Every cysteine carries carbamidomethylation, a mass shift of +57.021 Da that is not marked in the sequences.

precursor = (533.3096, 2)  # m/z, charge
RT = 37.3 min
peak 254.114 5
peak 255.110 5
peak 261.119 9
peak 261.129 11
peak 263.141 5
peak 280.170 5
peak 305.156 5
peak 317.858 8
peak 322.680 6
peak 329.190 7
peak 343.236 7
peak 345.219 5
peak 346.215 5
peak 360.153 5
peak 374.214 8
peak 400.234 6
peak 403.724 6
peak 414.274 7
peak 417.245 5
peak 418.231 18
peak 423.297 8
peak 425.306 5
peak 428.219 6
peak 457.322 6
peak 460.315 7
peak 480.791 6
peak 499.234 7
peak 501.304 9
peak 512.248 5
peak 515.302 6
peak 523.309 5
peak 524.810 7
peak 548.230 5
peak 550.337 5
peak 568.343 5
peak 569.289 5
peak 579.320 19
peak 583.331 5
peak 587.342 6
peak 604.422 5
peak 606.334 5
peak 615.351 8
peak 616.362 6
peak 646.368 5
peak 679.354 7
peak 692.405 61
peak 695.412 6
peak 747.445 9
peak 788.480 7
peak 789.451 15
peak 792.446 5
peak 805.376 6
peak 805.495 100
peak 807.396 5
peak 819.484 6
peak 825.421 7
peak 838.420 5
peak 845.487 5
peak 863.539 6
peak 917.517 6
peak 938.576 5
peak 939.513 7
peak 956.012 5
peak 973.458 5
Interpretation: LM(ox)LLGSIFR
Chance of being right: 85%
Next best: none
Modifications: oxidation on M2
Formula: C49H84N12O12S
Calculated mass: 1064.6052 Da
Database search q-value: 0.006
Protein: Putative ATP-dependent RNA helicase DHX57 (Dhx57, Q6P5D3)
Protein positions: 1073-1081
Species: Mus musculus
Measured neutral mass: 1064.605 Da
Stretches of unproven order: L1-M2, G5-R9
Fragment assignments: 261.13 -> b2, 305.16 -> y2-NH3, 346.22 -> a3, 374.21 -> b3, 423.30 -> b4-CH4SO, 579.32 -> y5, 692.41 -> y6, 788.48 -> y7-NH3, 805.50 -> y7

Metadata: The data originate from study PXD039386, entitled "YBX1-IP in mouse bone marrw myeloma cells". The sample is from Mus musculus. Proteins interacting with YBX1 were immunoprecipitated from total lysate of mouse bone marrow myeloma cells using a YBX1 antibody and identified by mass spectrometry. Sample details: material: bone marrow myeloma cells; treatment: immunoprecipitation with anti-YBX1 antibody; extract: YBX1 immunoprecipitate, in-gel trypsin digest. The proteins were cleaved with trypsin. Tandem mass spectra were obtained on Q Exactive HF by means of CID fragmentation.